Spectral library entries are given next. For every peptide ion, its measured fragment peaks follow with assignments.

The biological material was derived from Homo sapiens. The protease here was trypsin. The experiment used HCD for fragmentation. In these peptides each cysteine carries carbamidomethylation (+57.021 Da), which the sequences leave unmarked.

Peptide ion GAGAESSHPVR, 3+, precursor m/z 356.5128
84.05 27 immonium E-H2O
84.08 41
86.10 14
87.06 11
101.07 100 a2
102.06 23 immonium E
110.07 46 immonium H
112.09 8 immonium R-NH3
126.06 9
127.09 8
129.07 60 b2
129.10 25
130.09 52
136.08 12
147.11 85
155.08 17
156.08 23
158.09 5 a3
169.13 13
171.08 14
175.12 31 y1
181.06 5
183.15 13
184.07 5
186.09 5 b3
187.97 7
197.13 5
199.07 12
211.14 9
223.16 4
224.10 5
246.18 8
254.65 10 y4++
274.19 13 y2
279.65 22
295.10 8
312.11 5
313.11 7
317.07 4
323.17 4
341.69 13 y6++
343.24 11
370.14 16
371.24 52 y3
390.21 7
395.17 4
397.20 15 y7-H2O++
400.26 22
404.16 6
406.21 15 y7++
422.17 45
441.73 8 y8++
461.25 9
470.24 16 y9++
497.28 7
508.30 10 y4
514.30 6
521.24 6
541.24 4
558.30 9
595.33 12 y5
615.32 18
682.36 19 y6
811.41 8 y7
Confidence: secure, 99%

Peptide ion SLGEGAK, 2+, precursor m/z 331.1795
55.06 3
56.05 4
60.05 4 a1
70.07 23
72.08 78
74.06 22
84.05 15 immonium E-H2O
84.08 43 immonium K-NH3
86.10 14 immonium L/I
98.98 5
100.08 5
101.07 16
102.06 15 immonium E
112.09 7
128.11 4
129.07 4
129.10 37 y1-H2O
130.09 21 y1-NH3
136.06 3
145.10 7
147.11 43 y1
157.10 3
157.13 9
158.09 4
159.08 4
169.06 4
173.09 7
173.13 100 a2
175.12 18
183.11 5 b2-H2O
185.13 4
186.09 12
201.12 23 b2
214.37 4
218.15 4 y2
229.12 5
234.15 6
240.14 5 b3-H2O
241.08 3
245.14 13
246.16 6
258.14 16 b3
258.87 4
276.16 14
286.15 3
286.86 13
303.18 12
304.87 5
312.84 7
313.85 7
315.13 6 int(GEGA)
385.22 9
387.19 4 b4
392.21 3
432.22 15
451.22 5
459.73 4
461.24 53 y5
486.27 3
489.27 9
514.27 4
532.28 3
560.31 7
561.26 18
Confidence: probable, 95%

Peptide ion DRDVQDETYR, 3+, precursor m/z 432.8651
101.07 30 immonium Q
102.06 27 immonium E
110.07 28
112.09 12 immonium R-NH3
115.09 15
116.07 6
120.08 15
128.07 6
129.07 13
129.10 62
130.09 20
136.08 40 immonium Y
147.11 31
158.09 15 y1-NH3
159.11 10
175.12 100 y1
181.06 6
185.09 6
187.11 7
199.07 7
217.08 7
226.12 9
227.07 8
229.62 21
233.09 6
240.14 22
245.08 8
250.12 18
255.11 7 b2-NH3
257.16 14
258.14 6
260.20 9
272.14 8 b2
303.68 7
310.18 10
321.16 6 y2-NH3
338.18 23 y2
348.17 6
387.16 59 b3
388.23 12
388.79 6
414.25 23
415.18 6
415.24 21
419.11 8
431.26 9
439.23 48 y3
458.24 17 a4
486.23 45 b4
503.26 39
530.33 10
550.26 17 y4-H2O
568.27 21 y4
587.31 24
605.34 13
606.35 36
614.29 11 b5
638.35 8
665.29 6 y5-H2O
683.30 41 y5
712.29 7 b6-NH3
729.32 10 b6
760.35 8
764.39 8
Confidence: secure, 99%